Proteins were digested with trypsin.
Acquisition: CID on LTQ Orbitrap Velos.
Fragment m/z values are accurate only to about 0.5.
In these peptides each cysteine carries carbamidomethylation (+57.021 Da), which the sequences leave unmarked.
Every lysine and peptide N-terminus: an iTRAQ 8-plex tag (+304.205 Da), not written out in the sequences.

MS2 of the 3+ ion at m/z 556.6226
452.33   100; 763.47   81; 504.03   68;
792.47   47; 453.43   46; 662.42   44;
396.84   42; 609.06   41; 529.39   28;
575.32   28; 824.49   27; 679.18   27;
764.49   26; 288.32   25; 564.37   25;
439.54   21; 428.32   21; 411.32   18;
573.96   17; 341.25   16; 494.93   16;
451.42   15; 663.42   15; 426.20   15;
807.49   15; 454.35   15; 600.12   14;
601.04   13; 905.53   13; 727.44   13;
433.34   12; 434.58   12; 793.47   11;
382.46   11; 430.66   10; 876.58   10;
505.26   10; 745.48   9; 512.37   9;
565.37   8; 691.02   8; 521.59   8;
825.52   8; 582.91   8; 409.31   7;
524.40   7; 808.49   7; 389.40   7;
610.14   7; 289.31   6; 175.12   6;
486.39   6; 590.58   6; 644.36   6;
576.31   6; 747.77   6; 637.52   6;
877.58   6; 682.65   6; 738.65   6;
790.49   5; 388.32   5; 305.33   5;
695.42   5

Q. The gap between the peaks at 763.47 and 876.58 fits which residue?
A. Between the peaks lies a gap of 113.11, matching leucine or isoleucine (L/I), for which the residue mass is 113.08.

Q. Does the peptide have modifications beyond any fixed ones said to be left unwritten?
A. Modified: yes (oxidation on M1).

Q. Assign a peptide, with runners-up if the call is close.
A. M(+15.99)PNEITSADTIR [0.99]

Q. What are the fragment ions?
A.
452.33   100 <b1>; 763.47   81 <y7>; 504.03   68 <b6++>;
792.47   47 <b4>; 453.43   46 <?>; 662.42   44 <y6>;
396.84   42 <b4++>; 609.06   41 <y11++>; 529.39   28 <?>;
575.32   28 <y5>; 824.49   27 <?>; 679.18   27 <?>;
764.49   26 <?>; 288.32   25 <y2>; 564.37   25 <?>;
439.54   21 <?>; 428.32   21 <?>; 411.32   18 <?>;
573.96   17 <b8-H2O++>; 341.25   16 <?>; 494.93   16 <?>;
451.42   15 <?>; 663.42   15 <?>; 426.20   15 <?>;
807.49   15 <?>; 454.35   15 <?>; 600.12   14 <?>;
601.04   13 <?>; 905.53   13 <b5>; 727.44   13 <?>;
433.34   12 <?>; 434.58   12 <?>; 793.47   11 <b4 isotope>;
382.46   11 <y7++>; 430.66   10 <?>; 876.58   10 <y8>;
505.26   10 <?>; 745.48   9 <y7-H2O>; 512.37   9 <?>;
565.37   8 <?>; 691.02   8 <b10++>; 521.59   8 <?>;
825.52   8 <?>; 582.91   8 <b8++>; 409.31   7 <?>;
524.40   7 <?>; 808.49   7 <?>; 389.40   7 <y3>;
610.14   7 <?>; 289.31   6 <?>; 175.12   6 <y1>;
486.39   6 <y4-H2O>; 590.58   6 <?>; 644.36   6 <y6-H2O>;
576.31   6 <y5 isotope>; 747.77   6 <?>; 637.52   6 <?>;
877.58   6 <?>; 682.65   6 <?>; 738.65   6 <?>;
790.49   5 <?>; 388.32   5 <?>; 305.33   5 <?>;
695.42   5 <?>

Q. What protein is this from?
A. Enhancer trap locus 4 (Etl4, A0A8I6GEH8, Rattus norvegicus), residues 252 to 263 (shared; other genes: 1).

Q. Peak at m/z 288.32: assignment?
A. The ion at m/z 288.32 is y2, corresponding to the last 2 residues (IR), charge 1+.